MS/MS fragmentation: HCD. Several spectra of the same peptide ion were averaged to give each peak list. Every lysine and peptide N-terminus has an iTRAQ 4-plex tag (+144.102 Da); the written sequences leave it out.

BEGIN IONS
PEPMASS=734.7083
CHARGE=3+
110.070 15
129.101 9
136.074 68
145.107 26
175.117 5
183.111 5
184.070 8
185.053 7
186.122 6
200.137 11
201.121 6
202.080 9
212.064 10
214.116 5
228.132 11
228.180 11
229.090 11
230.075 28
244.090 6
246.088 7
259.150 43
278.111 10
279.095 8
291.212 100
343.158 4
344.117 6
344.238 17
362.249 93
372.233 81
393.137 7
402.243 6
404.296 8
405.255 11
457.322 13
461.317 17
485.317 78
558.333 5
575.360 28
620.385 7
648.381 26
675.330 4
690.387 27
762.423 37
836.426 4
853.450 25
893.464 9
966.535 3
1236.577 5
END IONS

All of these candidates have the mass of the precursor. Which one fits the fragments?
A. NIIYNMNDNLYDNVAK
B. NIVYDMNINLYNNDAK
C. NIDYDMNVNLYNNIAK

A - NIIYNMNDNLYDNVAK. Ion types: b and y; matched: 14 for A, 4 for B and 4 for C.

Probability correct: 99%
Matched peaks:
136.074  immonium Y
145.107  tag ion
186.122  internal NV-CO
200.137  internal NL-CO
202.080  internal ND-CO
214.116  internal NV
228.132  internal NL
230.075  internal ND
246.088  internal NM
259.150  b1
278.111  internal YN
279.095  internal YD
291.212  y1
343.158  internal DNL
344.117  internal NDN
344.238  a2
362.249  y2
372.233  b2
393.137  internal YDN
457.322  a3
461.317  y3
485.317  b3
558.333  y4-NH3
575.360  y4
620.385  a4
648.381  b4
690.387  y5
762.423  b5
836.426  y6-NH3
853.450  y6
893.464  b6
966.535  y7
1236.577  b9